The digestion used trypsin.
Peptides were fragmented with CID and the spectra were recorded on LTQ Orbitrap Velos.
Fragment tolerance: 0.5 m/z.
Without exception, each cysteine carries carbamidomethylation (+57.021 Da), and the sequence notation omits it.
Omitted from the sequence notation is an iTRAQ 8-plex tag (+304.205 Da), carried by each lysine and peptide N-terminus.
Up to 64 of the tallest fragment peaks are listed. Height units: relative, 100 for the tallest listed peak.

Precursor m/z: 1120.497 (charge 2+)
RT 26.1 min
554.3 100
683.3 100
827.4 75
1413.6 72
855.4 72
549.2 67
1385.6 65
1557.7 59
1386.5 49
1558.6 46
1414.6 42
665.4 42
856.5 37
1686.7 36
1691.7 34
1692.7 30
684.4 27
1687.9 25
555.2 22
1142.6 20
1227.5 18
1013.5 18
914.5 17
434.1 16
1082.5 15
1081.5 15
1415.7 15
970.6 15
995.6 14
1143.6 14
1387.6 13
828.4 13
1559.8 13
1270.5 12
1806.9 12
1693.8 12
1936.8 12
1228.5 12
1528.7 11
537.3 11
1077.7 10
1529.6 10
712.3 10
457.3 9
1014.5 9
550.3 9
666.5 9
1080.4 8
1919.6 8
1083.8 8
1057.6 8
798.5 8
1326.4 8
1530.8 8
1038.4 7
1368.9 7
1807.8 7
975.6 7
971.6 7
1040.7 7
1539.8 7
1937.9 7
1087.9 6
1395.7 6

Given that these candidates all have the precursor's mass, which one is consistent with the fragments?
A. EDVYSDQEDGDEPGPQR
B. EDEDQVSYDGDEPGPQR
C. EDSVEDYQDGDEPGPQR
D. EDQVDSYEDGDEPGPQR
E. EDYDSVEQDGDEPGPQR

Selected: E, EDYDSVEQDGDEPGPQR. b and y ions with a match: 18 for A, 15 for B, 16 for C, 16 for D and 24 for E.

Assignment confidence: 0.99
Labelled peaks:
457.3	y4+
537.3	y5-NH3+
549.2	b2+
550.3	b2+ isotope
554.3	y5+
555.2	y5+ isotope
665.4	y6-H2O+
666.5	y6-H2O+ isotope
683.3	y6+
712.3	b3+
798.5	y7+
827.4	b4+
828.4	b4+ isotope
855.4	y8+
856.5	y8+ isotope
914.5	b5+
970.6	y9+
971.6	y9+ isotope
995.6	b6-H2O+
1013.5	b6+
1014.5	b6+ isotope
1080.4	y10-H2O+
1081.5	y10-NH3+
1142.6	b7+
1143.6	b7+ isotope
1227.5	y11+
1228.5	y11+ isotope
1270.5	b8+
1385.6	b9+
1386.5	b9+ isotope
1395.7	y13-H2O+
1413.6	y13+
1414.6	y13+ isotope
1528.7	y14+
1529.6	y14+ isotope
1539.8	b11-H2O+
1557.7	b11+
1558.6	b11+ isotope
1686.7	b12+
1687.9	b12+ isotope
1691.7	y15+
1692.7	y15+ isotope
1806.9	y16+
1807.8	y16+ isotope
1937.9	b15+